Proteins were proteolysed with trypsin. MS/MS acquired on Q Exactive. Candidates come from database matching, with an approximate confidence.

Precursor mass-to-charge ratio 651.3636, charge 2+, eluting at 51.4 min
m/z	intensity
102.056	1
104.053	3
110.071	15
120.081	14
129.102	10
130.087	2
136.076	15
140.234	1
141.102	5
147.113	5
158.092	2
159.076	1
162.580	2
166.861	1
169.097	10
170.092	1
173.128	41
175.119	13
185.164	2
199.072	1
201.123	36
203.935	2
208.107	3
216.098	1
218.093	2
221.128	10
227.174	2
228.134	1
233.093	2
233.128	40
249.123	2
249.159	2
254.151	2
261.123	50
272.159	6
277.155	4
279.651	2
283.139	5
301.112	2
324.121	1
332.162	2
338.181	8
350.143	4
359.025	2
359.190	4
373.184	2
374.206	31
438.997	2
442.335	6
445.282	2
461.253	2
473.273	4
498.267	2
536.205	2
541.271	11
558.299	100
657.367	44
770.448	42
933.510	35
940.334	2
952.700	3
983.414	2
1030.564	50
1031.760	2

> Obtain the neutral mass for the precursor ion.
The neutral mass is 1300.713 Da, from (m/z − 1.00728) × 2.

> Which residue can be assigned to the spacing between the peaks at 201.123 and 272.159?
Difference 71.036, in line with alanine (A) (residue mass 71.037).

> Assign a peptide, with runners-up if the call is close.
* SLAPYLVPANTR	confident

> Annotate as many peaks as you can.
136.076 is imm Y, 141.102 is int. AP-CO, 158.092 is y1-NH3+, 169.097 is int. AP, 173.128 is a2+, 175.119 is y1+, 201.123 is b2+, 216.098 is int. NT, 233.128 is int. PY-CO, 249.159 is int. YL-CO, 254.151 is b3-H2O+, 261.123 is int. PY, 272.159 is b3+, 277.155 is int. YL, 283.139 is int. PAN, 332.162 is int. APY, 373.184 is y3-NH3+, 374.206 is int. PYL, 473.273 is int. PYLV, 541.271 is y5-NH3+, 558.299 is y5+, 657.367 is y6+, 770.448 is y7+, 933.510 is y8+, 1030.564 is y9+

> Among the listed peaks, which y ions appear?
y1, y5, y6, y7, y8 and y9.